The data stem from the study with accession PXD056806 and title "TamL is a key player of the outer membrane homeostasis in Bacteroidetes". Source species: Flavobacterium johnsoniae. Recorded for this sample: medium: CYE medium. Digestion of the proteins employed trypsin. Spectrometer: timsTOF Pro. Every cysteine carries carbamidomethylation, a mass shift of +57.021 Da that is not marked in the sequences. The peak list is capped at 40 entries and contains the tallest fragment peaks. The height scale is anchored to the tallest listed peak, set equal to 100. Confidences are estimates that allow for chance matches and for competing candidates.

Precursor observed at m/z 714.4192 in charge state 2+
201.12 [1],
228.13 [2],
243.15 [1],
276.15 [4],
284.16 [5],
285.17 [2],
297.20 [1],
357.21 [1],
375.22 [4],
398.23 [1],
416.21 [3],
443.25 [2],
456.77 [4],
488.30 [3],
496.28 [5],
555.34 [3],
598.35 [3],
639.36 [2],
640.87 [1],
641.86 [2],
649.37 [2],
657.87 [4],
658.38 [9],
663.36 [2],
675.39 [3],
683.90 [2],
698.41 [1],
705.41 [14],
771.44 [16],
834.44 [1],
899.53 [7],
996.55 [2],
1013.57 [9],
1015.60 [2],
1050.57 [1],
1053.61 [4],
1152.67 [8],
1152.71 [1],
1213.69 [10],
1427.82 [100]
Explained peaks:
- y2 +EK, 276.15
- y3 +V, 375.22
- y4 +L, 488.30
- y6 +PW, 771.44
- y7 +K, 899.53
- y8 +N, 1013.57
- y10 +SI, 1213.69
- y11^2 +T, 657.87
- b9, 1053.61
- b10 +V, 1152.67
- y8-NH3, 996.55
- y10-H2O^2, 598.35
- y11-NH3^2, 649.37
- b3-H2O, 284.16
- precursor-H2O^2, 705.41
- precursor, 1427.82
- internal-TSIN, 416.21
Best candidate: LTSINKPWLVEK, probability 0.99
Mods: none | Formula: C67H110N16O18 | Intensity explained: 79% | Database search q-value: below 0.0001 | Protein: Glucosamine-6-phosphate deaminase (Fjoh_2381, A5FHB8)